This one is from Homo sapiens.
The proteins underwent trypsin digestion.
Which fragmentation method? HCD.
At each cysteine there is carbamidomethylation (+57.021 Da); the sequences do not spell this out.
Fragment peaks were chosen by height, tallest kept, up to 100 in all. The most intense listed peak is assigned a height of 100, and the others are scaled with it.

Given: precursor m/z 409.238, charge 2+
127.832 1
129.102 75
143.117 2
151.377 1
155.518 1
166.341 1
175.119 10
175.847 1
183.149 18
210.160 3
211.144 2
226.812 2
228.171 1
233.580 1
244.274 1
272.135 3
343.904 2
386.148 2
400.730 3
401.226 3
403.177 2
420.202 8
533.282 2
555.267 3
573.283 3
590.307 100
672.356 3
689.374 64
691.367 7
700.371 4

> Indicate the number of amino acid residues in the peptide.
7 residues.

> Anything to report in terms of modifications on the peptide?
No, nothing to report.

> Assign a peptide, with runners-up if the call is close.
KVGLMNR (99%)

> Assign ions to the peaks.
175.12,y1
210.16,b2-H2O
211.14,b2-NH3
228.17,b2
272.14,y2-NH3
400.73,precursor-NH3(2+)
403.18,y3-NH3
420.20,y3
533.28,y4
573.28,y5-NH3
590.31,y5
672.36,y6-NH3
689.37,y6

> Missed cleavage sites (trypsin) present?
1 altogether: after K1.

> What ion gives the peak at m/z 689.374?
m/z: 689.374 | Ion: y6 | Description: the last 6 residues (VGLMNR), charge 1+

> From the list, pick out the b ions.
b2.